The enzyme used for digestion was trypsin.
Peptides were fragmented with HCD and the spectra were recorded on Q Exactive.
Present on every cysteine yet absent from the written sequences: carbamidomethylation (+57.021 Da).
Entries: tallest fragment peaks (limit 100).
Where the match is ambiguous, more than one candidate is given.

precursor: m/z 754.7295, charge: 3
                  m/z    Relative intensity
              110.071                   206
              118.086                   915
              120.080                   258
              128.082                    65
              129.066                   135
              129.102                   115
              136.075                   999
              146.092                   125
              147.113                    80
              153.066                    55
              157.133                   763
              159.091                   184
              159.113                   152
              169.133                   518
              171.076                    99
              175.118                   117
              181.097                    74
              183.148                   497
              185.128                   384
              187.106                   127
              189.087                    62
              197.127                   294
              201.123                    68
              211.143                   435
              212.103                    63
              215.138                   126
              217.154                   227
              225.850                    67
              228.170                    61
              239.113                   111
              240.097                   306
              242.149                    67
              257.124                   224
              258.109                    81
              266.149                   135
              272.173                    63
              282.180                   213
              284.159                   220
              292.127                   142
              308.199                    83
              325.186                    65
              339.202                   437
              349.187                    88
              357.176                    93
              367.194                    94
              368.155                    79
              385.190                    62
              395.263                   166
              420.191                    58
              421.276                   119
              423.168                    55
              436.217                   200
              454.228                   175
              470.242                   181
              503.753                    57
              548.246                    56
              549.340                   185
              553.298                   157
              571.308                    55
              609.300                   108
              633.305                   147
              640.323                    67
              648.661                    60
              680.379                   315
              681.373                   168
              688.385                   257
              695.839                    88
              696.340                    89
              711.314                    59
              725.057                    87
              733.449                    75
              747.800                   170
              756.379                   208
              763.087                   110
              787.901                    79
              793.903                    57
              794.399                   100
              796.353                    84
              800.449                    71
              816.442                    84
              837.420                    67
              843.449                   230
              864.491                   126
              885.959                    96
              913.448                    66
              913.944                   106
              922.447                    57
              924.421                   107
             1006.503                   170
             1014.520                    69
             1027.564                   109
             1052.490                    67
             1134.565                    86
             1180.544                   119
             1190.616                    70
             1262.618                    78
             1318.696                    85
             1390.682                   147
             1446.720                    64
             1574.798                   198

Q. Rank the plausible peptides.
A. AIPLPIQMYYQQQPVSTSVV
Confidence in the match: confident

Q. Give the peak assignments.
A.
118.086 → y1
217.154 → y2
688.385 → y7
816.442 → y8
185.128 → b2
282.180 → b3
395.263 → b4
864.491 → b8
1027.564 → b9
1190.616 → b10
1574.798 → b13
157.133 → a2
266.149 → int PVS-H2O
284.159 → int PVS
325.186 → int QPV
339.202 → int PIQ
421.276 → int IPLP
423.168 → int QMY
470.242 → int PIQM
548.246 → int YQQQ
549.340 → int PLPIQ
571.308 → int PVSTSV
633.305 → int PIQMY
680.379 → int PLPIQM
136.075 → immonium Y

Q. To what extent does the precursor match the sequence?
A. That is an error of -4.4 ppm, since the calculated m/z is 754.7328.